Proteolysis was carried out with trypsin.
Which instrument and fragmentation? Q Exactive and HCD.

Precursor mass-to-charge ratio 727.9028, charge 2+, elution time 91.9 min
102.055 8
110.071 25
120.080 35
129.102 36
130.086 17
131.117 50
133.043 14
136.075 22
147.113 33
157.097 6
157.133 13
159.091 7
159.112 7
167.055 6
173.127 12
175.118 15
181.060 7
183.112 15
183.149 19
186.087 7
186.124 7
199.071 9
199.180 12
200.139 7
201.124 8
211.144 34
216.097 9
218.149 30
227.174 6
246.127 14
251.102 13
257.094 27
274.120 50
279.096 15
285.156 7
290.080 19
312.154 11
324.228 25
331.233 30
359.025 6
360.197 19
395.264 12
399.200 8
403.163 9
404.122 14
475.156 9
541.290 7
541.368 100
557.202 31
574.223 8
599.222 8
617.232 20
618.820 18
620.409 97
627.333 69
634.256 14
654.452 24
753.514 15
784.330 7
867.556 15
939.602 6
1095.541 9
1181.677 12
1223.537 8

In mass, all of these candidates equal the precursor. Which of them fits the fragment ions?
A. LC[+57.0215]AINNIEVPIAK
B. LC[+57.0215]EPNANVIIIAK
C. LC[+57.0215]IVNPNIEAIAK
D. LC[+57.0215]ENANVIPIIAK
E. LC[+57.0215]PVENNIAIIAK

Choose D, LC[+57.0215]ENANVIPIIAK. Count of matched b and y ions: 5 for A, 6 for B, 5 for C, 10 for D and 5 for E.

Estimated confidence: high, 99%
Fragment matches:
  102.06 immonium E
  129.10 y1-H2O
  130.09 y1-NH3
  133.04 immonium C(cam)
  147.11 y1
  200.14 y2-H2O
  201.12 y2-NH3
  218.15 y2
  246.13 a2
  274.12 b2
  285.16 int. ANV
  324.23 int. IPI
  331.23 y3
  395.26 int. PIIA
  403.16 b3
  404.12 int. C[+57.0215]EN
  475.16 int. C[+57.0215]ENA
  541.37 y5
  654.45 y6
  753.51 y7
  784.33 b7-NH3
  867.56 y8
  1181.68 y11